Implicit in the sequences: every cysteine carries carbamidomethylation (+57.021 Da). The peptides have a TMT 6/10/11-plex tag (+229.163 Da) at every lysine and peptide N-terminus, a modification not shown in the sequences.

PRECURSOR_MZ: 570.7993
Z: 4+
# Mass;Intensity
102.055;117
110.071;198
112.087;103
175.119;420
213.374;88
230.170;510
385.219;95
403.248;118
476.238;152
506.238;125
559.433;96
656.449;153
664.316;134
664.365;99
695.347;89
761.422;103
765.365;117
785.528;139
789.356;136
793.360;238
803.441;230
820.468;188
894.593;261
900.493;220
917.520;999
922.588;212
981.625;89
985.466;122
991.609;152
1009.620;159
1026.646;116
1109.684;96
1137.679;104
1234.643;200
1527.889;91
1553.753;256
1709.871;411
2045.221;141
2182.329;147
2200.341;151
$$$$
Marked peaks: 230.170 is intact tag, 175.119 is y1, 894.593 is a4, 922.588 is b4, 110.071 is imm. H, 1009.620 is b5, 991.609 is b5-H2O, 785.528 is b3, 789.356 is y7, 506.238 is y4, 102.055 is imm. E, 1137.679 is b6, 112.087 is imm. R-NH3, 559.433 is a1, 1109.684 is a6, 981.625 is a5
Proposed peptide: KPTHSQEPQGPEAMER
Probability correct: 90%
Also possible: none found
Calculated mass: 2279.1734 Da
Share of listed intensity explained: 39%
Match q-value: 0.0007
Source protein: DNA-directed RNA polymerase I subunit RPA1 (POLR1A, O95602)
Residues: 1485-1500
Organism: Homo sapiens
Order not fixed by the main ion series: K1-T3, E7-Q9, G10-E12, A13-E15

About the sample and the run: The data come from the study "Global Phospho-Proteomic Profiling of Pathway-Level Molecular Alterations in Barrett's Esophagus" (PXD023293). Organism of origin: Homo sapiens. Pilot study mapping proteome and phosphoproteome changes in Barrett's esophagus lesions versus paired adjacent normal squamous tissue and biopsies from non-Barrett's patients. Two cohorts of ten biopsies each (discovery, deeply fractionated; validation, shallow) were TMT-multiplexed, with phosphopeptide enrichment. The digestion used trypsin. Spectra from Q Exactive HF-X. Where isotope peaks gave a fragment's charge, it was converted to its singly charged m/z.